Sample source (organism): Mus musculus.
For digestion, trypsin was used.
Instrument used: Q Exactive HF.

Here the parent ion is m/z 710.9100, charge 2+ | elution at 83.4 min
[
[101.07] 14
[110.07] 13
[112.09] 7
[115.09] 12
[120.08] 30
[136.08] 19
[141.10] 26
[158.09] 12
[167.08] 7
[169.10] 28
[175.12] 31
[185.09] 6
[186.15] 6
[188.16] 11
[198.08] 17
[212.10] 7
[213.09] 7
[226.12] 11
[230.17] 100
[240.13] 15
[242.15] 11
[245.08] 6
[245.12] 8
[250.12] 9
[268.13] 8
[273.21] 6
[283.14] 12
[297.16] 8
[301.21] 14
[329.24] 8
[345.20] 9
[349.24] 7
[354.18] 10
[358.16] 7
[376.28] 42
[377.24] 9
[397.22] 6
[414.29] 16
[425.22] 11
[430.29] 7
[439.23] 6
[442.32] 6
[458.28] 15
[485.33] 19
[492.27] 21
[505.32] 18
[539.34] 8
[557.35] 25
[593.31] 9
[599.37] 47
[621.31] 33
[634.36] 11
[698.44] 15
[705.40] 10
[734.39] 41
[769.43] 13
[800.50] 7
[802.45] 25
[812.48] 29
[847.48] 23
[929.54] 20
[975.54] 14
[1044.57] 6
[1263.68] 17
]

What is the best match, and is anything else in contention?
{"(tmt)-FDELLQLASR": "fairly confident, 90%"}

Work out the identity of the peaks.
  101.07 Imm-Q
  112.09 Imm-R-NH3
  120.08 Imm-F
  158.09 y1-NH3
  175.12 y1
  230.17 cleaved tag
  245.12 y2-NH3
  349.24 a1
  358.16 internal DEL
  377.24 b1
  492.27 b2
  593.31 a3
  621.31 b3
  734.39 b4
  800.50 y7
  847.48 b5
  929.54 y8
  975.54 b6
  1044.57 y9

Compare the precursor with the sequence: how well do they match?
Theory gives m/z 710.9035; the error is then +9.1 ppm.

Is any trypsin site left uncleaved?
Zero.

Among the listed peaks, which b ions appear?
b1, b2, b3, b4, b5 and b6.

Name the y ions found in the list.
y1, y7, y8 and y9.